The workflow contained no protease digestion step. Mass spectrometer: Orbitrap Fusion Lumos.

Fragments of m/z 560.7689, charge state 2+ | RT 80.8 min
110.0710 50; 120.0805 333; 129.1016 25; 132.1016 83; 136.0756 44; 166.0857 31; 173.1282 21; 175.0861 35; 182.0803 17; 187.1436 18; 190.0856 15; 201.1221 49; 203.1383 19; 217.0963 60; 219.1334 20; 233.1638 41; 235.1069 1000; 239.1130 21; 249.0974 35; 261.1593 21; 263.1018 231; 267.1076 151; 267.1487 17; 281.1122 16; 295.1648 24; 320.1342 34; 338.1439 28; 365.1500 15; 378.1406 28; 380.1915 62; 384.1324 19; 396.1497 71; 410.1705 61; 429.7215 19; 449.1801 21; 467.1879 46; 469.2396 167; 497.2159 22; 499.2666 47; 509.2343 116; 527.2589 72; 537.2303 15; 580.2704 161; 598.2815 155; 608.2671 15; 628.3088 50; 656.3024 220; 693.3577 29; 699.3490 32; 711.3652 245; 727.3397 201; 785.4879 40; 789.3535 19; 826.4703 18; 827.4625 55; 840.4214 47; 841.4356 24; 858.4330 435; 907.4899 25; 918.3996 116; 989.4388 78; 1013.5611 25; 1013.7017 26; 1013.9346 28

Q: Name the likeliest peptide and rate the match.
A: DFFLEHEAL [very high, 99%]

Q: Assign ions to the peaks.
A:
110.0710	immonium H
120.0805	immonium F
132.1016	y1
203.1383	y2
233.1638	internal-FL-CO
235.1069	a2
239.1130	internal-EH-CO
249.0974	internal-EH-H2O
261.1593	internal-FL
263.1018	b2
267.1076	internal-EH
320.1342	internal-HEA-H2O
338.1439	internal-HEA
378.1406	internal-EHE-H2O
380.1915	internal-LEH
396.1497	internal-EHE
410.1705	b3
429.7215	y7++
467.1879	internal-EHEA
469.2396	y4
509.2343	internal-LEHE
527.2589	internal-FLEH
580.2704	y5-H2O
598.2815	y5
693.3577	y6-H2O
711.3652	y6
789.3535	b6
840.4214	y7-H2O
858.4330	y7
918.3996	b7
989.4388	b8

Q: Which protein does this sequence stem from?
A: Translation initiation factor eIF2B subunit epsilon (EIF2B5, Q13144, Homo sapiens), residues 651 to 659.

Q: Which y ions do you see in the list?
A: y1, y2, y4, y5, y6 and y7.

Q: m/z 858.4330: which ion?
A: Ion: y7. m/z: 858.4330. Corresponds to the last 7 residues (FLEHEAL), charge 1+.